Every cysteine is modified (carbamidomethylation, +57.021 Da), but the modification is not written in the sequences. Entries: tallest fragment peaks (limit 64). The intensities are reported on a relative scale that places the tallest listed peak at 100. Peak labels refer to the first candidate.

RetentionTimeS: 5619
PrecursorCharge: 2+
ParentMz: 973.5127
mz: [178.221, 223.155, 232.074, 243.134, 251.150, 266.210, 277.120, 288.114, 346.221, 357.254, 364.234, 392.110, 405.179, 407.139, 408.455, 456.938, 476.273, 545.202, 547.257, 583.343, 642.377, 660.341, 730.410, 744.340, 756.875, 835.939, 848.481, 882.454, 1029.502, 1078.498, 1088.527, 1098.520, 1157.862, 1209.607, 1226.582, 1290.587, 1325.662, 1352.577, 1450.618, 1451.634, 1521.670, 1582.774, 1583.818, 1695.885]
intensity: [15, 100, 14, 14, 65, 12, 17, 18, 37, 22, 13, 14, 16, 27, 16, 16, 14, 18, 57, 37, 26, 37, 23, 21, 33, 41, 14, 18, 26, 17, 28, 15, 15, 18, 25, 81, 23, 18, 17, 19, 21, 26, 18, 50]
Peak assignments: 223.155 -> a2, 251.150 -> b2, 1695.885 -> y16, 346.221 -> b3-H2O, 1582.774 -> y15, 1226.582 -> y11, 1325.662 -> y12, 882.454 -> y8, 1098.520 -> y10, 476.273 -> y4, 364.234 -> b3
Best match: HILGSIVQSEGSYVESLK
Reliability: strong, 90%
Mods: none | Molecular formula: C86H140N22O29 | Precursor error: -2.5 ppm | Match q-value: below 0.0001 | Protein: Rho guanine nucleotide exchange factor 10-like protein (ARHGEF10L, Q9HCE6) | Location: 319-336 | Residues whose order the peaks leave open: H1-I2, G4-I6, S9-E10, G11-V14, E15-K18
Probable co-eluting peptide: YTCACPDTMWLGPDMK (2+), giving 547.257 -> y5, 660.341 -> y6, 1078.498 -> y9, 1290.587 -> y11, 1450.618 -> y12

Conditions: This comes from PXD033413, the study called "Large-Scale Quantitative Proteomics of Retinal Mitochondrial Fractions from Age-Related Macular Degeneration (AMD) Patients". Biological source: Homo sapiens. Conditions of this sample: material: retinal pigment epithelium, organelle-enriched fraction; clinical group: early AMD (Minnesota Grading System stage 2). Digestion protease: trypsin. Acquisition instrument: Orbitrap Fusion Lumos.